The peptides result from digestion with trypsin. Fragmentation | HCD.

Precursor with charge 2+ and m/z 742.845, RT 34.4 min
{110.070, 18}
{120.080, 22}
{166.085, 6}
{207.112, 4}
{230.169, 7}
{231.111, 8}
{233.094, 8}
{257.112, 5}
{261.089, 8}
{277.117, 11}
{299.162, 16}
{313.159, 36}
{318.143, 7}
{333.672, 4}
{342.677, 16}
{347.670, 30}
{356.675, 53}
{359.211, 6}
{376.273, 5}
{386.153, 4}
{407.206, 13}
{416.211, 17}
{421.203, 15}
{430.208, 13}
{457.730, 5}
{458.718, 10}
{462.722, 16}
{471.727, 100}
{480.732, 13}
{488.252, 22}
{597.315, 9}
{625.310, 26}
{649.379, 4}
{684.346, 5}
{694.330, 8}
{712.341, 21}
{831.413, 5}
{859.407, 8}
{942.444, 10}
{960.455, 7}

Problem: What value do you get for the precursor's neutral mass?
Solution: 1483.675 Da. Working: subtract the proton mass 1.00728 from the m/z, then multiply by 2.

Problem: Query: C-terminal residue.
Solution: Residue: phenylalanine (F).

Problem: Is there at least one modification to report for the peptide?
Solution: The answer is yes: a TMT 6/10/11-plex tag on the N-terminus.

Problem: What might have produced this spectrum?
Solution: [TMT6plex]-EEHSFTVMEF 99%

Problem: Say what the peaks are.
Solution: H immonium (110.07); F immonium (120.08); y1 (166.09); cleaved tag (230.17); int. ME-28 (233.09); int. ME (261.09); y2-18 (277.12); b1 (359.21); b5-18(2+) (421.20); b5(2+) (430.21); b6-18(2+) (471.73); b6(2+) (480.73); b2 (488.25); a3 (597.32); b3 (625.31); a4 (684.35); b4-18 (694.33); b4 (712.34); a5 (831.41); b5 (859.41); b6-18 (942.44); b6 (960.46)

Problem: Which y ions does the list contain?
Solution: y1.

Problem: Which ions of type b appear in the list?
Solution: b1, b2, b3, b4, b5 and b6.

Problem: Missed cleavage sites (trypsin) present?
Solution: No missed cleavages.

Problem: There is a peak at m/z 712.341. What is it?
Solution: Peak at m/z 712.341, assigned b4: the first 4 residues (EEHS), charge 1+.